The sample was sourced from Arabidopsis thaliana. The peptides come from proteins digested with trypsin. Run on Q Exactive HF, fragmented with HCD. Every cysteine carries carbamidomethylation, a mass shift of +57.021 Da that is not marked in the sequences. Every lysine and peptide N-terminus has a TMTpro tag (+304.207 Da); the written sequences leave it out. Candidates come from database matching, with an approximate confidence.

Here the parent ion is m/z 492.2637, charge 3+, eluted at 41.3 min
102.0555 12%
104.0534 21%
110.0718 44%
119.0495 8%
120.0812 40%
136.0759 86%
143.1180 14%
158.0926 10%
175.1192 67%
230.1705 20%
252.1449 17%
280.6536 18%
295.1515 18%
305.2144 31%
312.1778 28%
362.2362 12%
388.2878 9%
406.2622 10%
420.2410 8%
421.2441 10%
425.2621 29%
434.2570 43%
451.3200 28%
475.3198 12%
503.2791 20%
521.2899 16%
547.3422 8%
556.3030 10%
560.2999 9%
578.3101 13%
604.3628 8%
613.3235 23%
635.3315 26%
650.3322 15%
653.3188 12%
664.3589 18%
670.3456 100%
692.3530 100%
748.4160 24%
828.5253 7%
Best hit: ESGGGLGGMLHR, probability 99%
Mods: only the fixed ones | Elemental formula: C55[13C]7H104N18[15N]2O19S | Precursor mass error: +0.7 ppm | Bond coverage: 11 of 11 | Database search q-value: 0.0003 | Measured neutral mass: 1473.769 Da | Stretches of unproven order: none
Marked peaks: 175.1192: y1 +R, 312.1778: y2 +H, 425.2621: y3 +L, 556.3030: y4 +M, 613.3235: y5 +G, 670.3456: y6 +G, 434.2570: b1 +E, 521.2899: b2 +S, 578.3101: b3 +G, 635.3315: b4 +G, 692.3530: b5 +G, 158.0926: y1-NH3, 295.1515: y2-NH3, 653.3188: y6-NH3, 503.2791: b2-H2O, 560.2999: b3-H2O, 406.2622: a1, 664.3589: a5, 102.0555: imm E, 104.0534: imm M, 110.0718: imm H, 305.2144: whole tag